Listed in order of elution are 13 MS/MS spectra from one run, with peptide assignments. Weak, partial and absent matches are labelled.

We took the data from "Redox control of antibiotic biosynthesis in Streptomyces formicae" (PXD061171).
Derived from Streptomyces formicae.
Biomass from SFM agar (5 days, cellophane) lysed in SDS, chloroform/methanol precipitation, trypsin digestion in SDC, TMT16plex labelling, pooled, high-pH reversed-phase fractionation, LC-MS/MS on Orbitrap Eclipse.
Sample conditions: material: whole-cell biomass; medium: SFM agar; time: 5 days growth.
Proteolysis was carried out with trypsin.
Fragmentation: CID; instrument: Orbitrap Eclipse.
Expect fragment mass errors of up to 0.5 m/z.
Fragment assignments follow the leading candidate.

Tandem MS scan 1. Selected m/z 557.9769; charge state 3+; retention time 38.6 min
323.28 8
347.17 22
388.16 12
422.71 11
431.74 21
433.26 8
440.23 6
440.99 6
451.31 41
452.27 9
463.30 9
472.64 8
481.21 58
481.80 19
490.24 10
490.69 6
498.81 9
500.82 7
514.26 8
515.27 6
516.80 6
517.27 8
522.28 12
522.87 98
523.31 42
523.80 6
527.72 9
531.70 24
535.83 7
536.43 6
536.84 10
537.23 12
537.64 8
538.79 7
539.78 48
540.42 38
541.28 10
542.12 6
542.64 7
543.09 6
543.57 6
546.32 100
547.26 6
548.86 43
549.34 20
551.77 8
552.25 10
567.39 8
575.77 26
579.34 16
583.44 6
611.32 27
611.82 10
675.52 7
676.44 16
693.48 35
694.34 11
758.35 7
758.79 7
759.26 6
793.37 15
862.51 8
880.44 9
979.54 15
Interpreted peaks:
ion	m/z
y1	451.31
y2	579.34
y3	693.48
y5^2	440.23
y8^2	583.44
b5	793.37
b6	880.44
b7	979.54
b9^2	611.32
y1-H2O	433.26
b5-H2O^2	388.16
b7-H2O^2	481.21
y3^2 or b4^2	347.17
b7^2 or b2-NH3	490.24
prec-H2O^3	552.25
y1 M+1	452.27
y3 M+1	694.34
Match: (tmtpro)-SN(deam)QGTSVNQK(tmtpro), probability 0.90 / (tmtpro)-SNQ(deam)GTSVNQK(tmtpro), probability 0.10
The site of the modification is ambiguous.
Taxon: Streptomyces formicae

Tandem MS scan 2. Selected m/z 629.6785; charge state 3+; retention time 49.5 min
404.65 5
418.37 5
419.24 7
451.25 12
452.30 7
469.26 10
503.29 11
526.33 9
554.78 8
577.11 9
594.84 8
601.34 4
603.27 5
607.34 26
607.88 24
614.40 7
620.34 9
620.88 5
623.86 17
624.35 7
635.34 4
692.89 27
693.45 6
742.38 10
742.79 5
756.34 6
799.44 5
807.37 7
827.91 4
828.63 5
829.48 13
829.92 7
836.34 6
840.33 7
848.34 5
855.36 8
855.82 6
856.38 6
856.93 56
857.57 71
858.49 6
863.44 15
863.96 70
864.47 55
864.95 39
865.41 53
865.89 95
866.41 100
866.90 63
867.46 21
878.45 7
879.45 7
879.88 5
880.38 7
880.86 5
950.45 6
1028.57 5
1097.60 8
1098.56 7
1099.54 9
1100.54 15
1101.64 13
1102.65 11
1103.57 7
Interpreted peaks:
ion	m/z
y4	503.29
y7	836.34
y8	950.45
y10^2	756.34
b3^2	469.26
b4^2	526.33
b7^2	692.89
b8^2	742.38
b9^2	799.44
b10^2	856.93
prec-H2O^3	623.86
Match: (tmtpro)-AK(tmtpro)ENGFEVNDR, probability 0.85
Taxon: Streptomyces formicae

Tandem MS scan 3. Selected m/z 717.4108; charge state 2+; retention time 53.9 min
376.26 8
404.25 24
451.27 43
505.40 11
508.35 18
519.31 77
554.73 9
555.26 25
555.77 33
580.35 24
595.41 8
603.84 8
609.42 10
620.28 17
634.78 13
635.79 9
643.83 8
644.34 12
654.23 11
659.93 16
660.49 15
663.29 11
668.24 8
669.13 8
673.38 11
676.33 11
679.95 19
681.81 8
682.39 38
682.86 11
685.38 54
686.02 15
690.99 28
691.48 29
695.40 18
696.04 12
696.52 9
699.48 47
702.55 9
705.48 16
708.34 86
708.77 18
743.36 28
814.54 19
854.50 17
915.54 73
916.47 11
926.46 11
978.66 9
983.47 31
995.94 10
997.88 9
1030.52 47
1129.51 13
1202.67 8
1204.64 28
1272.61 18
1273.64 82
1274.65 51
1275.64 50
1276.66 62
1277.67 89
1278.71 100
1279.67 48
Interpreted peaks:
ion	m/z
y1	451.27
y2	580.35
y3	743.36
y4	814.54
y5	915.54
y6	1030.52
b1	404.25
b2	519.31
b3	620.28
b4	691.48
b5	854.50
b6	983.47
b4-H2O	673.38
a1	376.26
prec-H2O^2	708.34
y5 M+1	916.47
Match: (tmtpro)-VDTAYEK(tmtpro), probability 0.99
Taxon: Streptomyces formicae

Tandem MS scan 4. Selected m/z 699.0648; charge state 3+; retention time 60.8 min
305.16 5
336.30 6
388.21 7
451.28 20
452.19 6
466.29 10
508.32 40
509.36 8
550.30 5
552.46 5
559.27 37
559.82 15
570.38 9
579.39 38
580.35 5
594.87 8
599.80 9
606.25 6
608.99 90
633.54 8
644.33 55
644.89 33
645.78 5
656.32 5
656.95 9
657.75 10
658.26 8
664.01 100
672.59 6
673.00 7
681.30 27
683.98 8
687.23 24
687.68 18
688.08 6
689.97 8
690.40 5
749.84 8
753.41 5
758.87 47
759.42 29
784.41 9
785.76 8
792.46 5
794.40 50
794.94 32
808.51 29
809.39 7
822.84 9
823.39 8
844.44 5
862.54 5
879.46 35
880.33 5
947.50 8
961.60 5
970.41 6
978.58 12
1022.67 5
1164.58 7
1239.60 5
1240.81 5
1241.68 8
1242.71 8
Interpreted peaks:
ion	m/z
y1	451.28
y2	508.32
y3	579.39
y5	808.51
y6	879.46
y7	978.58
y9	1164.58
y10^2	656.32
b2	570.38
b3^2	336.30
b4	784.41
b5^2	466.29
b7^2	559.27
b8^2	608.99
b9^2	644.33
b11^2	758.87
b12^2	794.40
y6-NH3	862.54
b7-H2O^2	550.30
b8-H2O^2	599.80
b13^2 or y13-H2O^2	822.84
y1 M+1	452.19
y2 M+1	509.36
y3 M+1	580.35
y5 M+1	809.39
y6 M+1	880.33
Match: (tmtpro)-KHTIFGEVANDAGK(tmtpro), probability 0.55 / K(tmtpro)HTIFGEVANDAGK(tmtpro), probability 0.40
The site of the modification is ambiguous.
Taxon: Streptomyces formicae

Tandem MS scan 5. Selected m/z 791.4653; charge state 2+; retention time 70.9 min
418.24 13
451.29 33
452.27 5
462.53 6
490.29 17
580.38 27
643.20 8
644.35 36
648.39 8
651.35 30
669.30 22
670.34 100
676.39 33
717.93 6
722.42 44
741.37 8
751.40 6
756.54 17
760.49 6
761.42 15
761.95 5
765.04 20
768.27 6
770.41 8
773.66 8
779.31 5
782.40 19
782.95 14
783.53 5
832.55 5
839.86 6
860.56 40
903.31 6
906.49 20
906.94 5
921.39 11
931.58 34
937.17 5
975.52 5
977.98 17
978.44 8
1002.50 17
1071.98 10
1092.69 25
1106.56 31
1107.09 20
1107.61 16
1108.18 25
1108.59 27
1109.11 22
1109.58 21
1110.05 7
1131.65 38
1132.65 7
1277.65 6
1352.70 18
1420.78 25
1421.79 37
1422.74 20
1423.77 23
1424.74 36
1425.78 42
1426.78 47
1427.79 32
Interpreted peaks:
ion	m/z
y1	451.29
y2	580.38
y3	651.35
y4	722.42
y6	906.49
y7	1092.69
b2	490.29
b3	676.39
b5	860.56
b6	931.58
b7	1002.50
b8	1131.65
a3	648.39
a5	832.55
prec-H2O^2	782.40
y1 M+1	452.27
b8 M+1	1132.65
Match: (tmtpro)-GQWLAAAEK(tmtpro), probability 0.99
Taxon: Streptomyces formicae

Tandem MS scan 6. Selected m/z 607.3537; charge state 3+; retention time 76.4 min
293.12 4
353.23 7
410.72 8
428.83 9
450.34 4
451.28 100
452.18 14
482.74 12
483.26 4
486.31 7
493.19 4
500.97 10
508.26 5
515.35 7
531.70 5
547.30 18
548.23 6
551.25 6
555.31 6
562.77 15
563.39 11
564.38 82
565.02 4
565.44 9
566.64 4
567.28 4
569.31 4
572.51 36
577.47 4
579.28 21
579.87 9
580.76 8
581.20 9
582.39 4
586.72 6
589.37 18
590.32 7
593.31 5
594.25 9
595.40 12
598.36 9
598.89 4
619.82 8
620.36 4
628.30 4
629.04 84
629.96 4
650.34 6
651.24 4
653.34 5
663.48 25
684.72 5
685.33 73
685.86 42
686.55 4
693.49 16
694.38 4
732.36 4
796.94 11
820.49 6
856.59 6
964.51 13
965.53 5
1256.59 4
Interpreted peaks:
ion	m/z
y1	451.28
y2	564.38
y3	693.49
y4	856.59
y4^2	428.83
y7^2	579.28
b4	663.48
b7	964.51
b7^2	482.74
b9	1256.59
b9^2	629.04
b10^2	685.33
y2-NH3	547.30
b8-H2O^2	555.31
b9-H2O^2	619.82
y1 M+1	452.18
y2-NH3 M+1	548.23
y3 M+1	694.38
b7 M+1	965.53
Match: (tmtpro)-VASTPGFYEIK(tmtpro), probability 0.99
Taxon: Streptomyces formicae

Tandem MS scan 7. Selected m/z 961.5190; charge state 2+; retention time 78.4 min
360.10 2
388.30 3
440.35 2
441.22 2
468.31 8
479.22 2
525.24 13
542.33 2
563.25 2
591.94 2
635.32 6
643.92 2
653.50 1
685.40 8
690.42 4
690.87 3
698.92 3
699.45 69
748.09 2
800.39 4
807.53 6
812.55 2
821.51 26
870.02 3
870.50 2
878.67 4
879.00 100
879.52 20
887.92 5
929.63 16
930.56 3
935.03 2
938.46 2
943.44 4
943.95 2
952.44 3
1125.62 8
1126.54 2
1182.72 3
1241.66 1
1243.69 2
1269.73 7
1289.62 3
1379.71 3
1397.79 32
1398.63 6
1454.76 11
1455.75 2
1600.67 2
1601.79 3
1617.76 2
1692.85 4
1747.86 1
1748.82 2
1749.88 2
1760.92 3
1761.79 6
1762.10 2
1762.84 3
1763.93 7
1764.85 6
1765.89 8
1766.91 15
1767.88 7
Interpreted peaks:
ion	m/z
y11	1454.76
b1	468.31
b5	1125.62
b6	1182.72
b7	1269.73
b10^2	821.51
b11^2	879.00
y5-H2O	635.32
a3	929.63
y4 or b2	525.24
y10^2 or b8^2	699.45
y10 or b8	1397.79
prec-H2O^2	952.44
b5 M+1	1126.54
y11 M+1	1455.75
Match: (tmtpro)-YGK(tmtpro)PAGSQPFDF, probability 0.98
Taxon: Streptomyces formicae

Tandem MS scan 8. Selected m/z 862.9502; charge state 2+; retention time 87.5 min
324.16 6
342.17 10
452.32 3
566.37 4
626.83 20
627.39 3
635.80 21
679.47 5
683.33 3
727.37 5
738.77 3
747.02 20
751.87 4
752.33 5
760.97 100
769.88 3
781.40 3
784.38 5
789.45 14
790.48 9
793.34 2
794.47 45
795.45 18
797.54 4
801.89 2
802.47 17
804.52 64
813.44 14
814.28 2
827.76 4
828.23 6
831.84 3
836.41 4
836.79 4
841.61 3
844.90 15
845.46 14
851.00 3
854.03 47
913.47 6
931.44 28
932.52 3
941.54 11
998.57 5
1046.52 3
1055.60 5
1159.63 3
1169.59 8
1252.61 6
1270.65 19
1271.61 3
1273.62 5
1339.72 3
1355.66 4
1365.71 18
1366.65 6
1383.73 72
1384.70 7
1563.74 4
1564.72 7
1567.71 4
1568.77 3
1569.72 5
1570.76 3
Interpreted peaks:
ion	m/z
y3	342.17
y7	727.37
y8	784.38
y9	931.44
y10	1046.52
y11	1159.63
y12	1273.62
b1	452.32
b2	566.37
b3	679.47
b4	794.47
b5	941.54
b6	998.57
b7	1055.60
b8	1169.59
b9	1270.65
b10	1383.73
b11^2	760.97
b12^2	804.52
y3-H2O	324.16
b9-H2O	1252.61
b10-H2O	1365.71
prec-H2O^2	854.03
b4 M+1	795.45
y9 M+1	932.52
b9 M+1	1271.61
b10 M+1	1384.70
Match: (tmtpro)-FNLDFGGNTLHSV, probability 0.99
Taxon: Streptomyces formicae

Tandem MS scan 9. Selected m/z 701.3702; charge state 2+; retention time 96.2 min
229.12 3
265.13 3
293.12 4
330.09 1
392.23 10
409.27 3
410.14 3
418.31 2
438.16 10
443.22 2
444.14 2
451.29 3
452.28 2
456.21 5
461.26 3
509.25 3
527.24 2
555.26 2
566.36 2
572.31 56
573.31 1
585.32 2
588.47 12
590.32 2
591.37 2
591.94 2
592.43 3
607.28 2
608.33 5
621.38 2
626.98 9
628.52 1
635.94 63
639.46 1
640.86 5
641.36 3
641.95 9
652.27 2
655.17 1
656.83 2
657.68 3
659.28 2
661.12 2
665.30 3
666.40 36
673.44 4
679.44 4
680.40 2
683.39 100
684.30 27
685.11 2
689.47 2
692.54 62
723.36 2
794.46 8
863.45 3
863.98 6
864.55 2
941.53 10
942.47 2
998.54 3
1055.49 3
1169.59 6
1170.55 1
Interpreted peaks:
ion	m/z
y5	461.26
y6	608.33
b2	566.36
b3	679.44
b4	794.46
b5	941.53
b6	998.54
b7	1055.49
b8	1169.59
y5-H2O	443.22
y6-NH3	591.37
prec-H2O^2	692.54
b3 M+1	680.40
b5 M+1	942.47
b8 M+1	1170.55
Match: (tmtpro)-FNLDFGGNTL, probability 0.99
Taxon: Streptomyces formicae

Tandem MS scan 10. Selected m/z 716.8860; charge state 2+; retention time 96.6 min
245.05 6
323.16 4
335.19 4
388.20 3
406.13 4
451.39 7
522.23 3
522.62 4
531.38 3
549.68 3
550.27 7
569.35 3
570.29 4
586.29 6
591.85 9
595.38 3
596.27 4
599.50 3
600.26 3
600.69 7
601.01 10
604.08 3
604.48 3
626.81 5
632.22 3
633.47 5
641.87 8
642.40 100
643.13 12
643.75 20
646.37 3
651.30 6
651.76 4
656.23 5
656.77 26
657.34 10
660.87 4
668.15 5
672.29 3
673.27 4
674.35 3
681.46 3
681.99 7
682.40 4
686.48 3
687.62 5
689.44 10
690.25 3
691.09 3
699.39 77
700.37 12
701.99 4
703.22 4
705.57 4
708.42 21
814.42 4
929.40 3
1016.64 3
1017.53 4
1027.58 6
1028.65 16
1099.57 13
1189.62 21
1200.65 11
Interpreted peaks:
ion	m/z
y3	335.19
y4	406.13
b2	599.50
b6	1027.58
y4-H2O	388.20
b3-H2O	682.40
a3	672.29
Match: (tmtpro)-FFTDLVATTN, probability 0.55

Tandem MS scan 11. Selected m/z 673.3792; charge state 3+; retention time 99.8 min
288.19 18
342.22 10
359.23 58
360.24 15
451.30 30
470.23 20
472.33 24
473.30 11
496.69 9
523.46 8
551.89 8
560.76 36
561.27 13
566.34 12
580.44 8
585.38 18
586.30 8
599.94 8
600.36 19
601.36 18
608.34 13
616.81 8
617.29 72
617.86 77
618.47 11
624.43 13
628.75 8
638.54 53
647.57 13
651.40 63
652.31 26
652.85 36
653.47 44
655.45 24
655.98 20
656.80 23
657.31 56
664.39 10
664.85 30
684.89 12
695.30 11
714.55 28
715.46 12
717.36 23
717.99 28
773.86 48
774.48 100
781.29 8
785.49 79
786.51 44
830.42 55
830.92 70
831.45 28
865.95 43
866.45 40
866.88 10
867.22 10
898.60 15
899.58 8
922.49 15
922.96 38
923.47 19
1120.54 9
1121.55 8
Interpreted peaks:
ion	m/z
y2	288.19
y3	359.23
y4	472.33
y5	585.38
y6	714.55
y7	785.49
y8	898.60
b2	523.46
b3	651.40
b7	1120.54
b7^2	560.76
b8^2	617.29
b9^2	652.85
b10^2	717.36
b11^2	773.86
b12^2	830.92
b13^2	865.95
b14^2	922.96
y3-NH3	342.22
b7-H2O^2	551.89
b8-H2O^2	608.34
y3 M+1	360.24
y5 M+1	586.30
b3 M+1	652.31
y6 M+1	715.46
y7 M+1	786.51
y8 M+1	899.58
Match: (tmtpro)-AFQPDEQIAEILAIR, probability 0.90
Taxon: Streptomyces formicae

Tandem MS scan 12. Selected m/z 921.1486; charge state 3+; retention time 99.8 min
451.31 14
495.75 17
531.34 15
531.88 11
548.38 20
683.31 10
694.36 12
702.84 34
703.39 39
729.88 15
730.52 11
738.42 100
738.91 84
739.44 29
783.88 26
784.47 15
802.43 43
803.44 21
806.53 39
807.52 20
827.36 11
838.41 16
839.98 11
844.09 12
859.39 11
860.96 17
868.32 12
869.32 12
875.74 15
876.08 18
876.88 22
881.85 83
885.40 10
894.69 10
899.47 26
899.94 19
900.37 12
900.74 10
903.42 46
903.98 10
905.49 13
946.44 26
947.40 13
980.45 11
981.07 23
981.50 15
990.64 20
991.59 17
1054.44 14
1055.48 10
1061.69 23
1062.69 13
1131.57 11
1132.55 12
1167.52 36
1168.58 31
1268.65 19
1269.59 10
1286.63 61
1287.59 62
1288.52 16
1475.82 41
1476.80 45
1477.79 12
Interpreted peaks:
ion	m/z
y9	802.43
y11	946.44
y13	1132.55
y15	1286.63
b5	806.53
b7	990.64
b8	1061.69
b13	1475.82
b13^2	738.42
b19^2	980.45
y15-H2O	1268.65
b17-H2O^2	899.47
y9 M+1	803.44
b5 M+1	807.52
y11 M+1	947.40
b8 M+1	1062.69
y15-H2O M+1	1269.59
y15 M+1	1287.59
b13 M+1	1476.80
Match: (tmtpro)-GILFAIAAGNDGAPGSVGSPGSADAALT, probability 0.90
Taxon: Streptomyces formicae

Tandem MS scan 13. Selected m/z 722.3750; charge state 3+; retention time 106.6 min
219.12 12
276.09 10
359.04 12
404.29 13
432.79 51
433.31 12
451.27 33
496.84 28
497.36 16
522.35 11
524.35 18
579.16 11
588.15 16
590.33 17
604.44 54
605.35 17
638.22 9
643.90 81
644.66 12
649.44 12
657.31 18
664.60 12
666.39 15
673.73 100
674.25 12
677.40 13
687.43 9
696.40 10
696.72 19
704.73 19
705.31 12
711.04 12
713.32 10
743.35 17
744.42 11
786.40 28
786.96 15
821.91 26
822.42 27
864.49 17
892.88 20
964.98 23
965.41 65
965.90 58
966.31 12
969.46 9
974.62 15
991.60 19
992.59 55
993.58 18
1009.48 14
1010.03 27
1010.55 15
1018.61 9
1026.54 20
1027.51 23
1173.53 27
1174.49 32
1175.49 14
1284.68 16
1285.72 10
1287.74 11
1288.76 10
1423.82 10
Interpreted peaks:
ion	m/z
y2	219.12
y6	743.35
y10	1173.53
b1	404.29
b3	604.44
b5	864.49
b5^2	432.79
b6	992.59
b13^2	892.88
b15^2	1010.03
b14-H2O^2	965.41
b3 M+1	605.35
b6 M+1	993.58
Match: (tmtpro)-VTVLFQPFDAPYTYAE, probability 0.85
Taxon: Streptomyces formicae